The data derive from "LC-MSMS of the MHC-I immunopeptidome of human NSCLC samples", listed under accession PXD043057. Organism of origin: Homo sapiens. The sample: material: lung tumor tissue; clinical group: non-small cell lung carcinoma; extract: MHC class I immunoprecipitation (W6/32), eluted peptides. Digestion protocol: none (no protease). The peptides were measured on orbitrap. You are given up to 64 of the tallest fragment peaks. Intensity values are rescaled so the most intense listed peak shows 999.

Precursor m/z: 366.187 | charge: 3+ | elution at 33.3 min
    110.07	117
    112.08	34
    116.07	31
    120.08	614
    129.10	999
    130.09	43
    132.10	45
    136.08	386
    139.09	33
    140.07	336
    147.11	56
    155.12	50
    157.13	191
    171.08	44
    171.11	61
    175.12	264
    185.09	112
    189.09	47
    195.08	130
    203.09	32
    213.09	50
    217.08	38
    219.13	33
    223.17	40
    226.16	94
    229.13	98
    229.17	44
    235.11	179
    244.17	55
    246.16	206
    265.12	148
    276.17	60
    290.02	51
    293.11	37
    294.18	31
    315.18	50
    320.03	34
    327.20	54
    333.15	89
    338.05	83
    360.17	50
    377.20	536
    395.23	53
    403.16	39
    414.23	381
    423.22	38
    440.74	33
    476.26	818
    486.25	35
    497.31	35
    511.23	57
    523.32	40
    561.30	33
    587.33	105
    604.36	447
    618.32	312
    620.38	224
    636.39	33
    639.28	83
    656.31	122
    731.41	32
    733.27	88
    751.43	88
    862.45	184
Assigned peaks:
y1+ +R 175.12
y2+ +A 246.16
y3+ +M 377.20
y4+ +V 476.26
y5+ +K 604.36
y6+ +F 751.43
y2-NH3+ 229.13
y3-NH3+ 360.17
y5-NH3+ 587.33
b2-H2O+ 213.09
imm(F) 120.08
Peptide matches:
- ETDFKVMAR | firm
PTMs: none
Molecular formula: C47H77N13O15S
Theoretical neutral mass: 1095.5383 Da
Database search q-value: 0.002
Taxon: Homo sapiens